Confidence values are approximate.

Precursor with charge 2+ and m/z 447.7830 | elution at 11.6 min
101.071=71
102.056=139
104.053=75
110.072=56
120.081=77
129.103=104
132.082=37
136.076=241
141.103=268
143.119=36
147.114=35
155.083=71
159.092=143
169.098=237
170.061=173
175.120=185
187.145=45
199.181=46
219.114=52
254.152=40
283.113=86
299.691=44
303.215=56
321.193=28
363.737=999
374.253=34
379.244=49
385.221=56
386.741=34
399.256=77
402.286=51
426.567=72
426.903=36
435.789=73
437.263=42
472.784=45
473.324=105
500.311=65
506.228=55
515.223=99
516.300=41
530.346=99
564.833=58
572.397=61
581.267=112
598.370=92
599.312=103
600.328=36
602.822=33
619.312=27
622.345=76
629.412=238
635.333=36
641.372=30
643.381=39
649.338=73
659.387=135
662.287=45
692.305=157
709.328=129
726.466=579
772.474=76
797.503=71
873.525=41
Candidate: PAPGVVARK
Assignment confidence: confident
Next best: -
PTMs: none | Chemical formula: C40H71N13O10 | Precursor error: +7.6 ppm | Matched intensity: 44% | Protein match: ATP synthase subunit alpha (atpA, A0A8S0W1Q7) | Position in protein: 137-145 | Species: Acididesulfobacillus acetoxydans | Measured neutral mass: 893.551 Da | Cleavage: one end was not made by the enzyme | Order taken from the database: G4-V5
Fragment assignments: y1-H2O = 129.10, a2 = 141.10, y1 = 147.11, internal PG = 155.08, b2 = 169.10, internal PGV = 254.15, y2 = 303.22, y7++ = 363.74, y3 = 374.25, y8++ = 399.26, y4 = 473.32, y6 = 629.41, y7 = 726.47, y8 = 797.50

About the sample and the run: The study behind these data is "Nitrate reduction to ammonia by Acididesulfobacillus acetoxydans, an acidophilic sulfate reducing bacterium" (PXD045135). The specimen is from Acididesulfobacillus acetoxydans. The sample: strain: DSM 29876; material: cells; medium: anoxic basal medium with glycerol and yeast extract; time: mid-exponential phase; treatment: sulfate as electron acceptor (20 mM sulfate). Proteolysis: trypsin. Data were collected with HCD fragmentation on Orbitrap Exploris 480.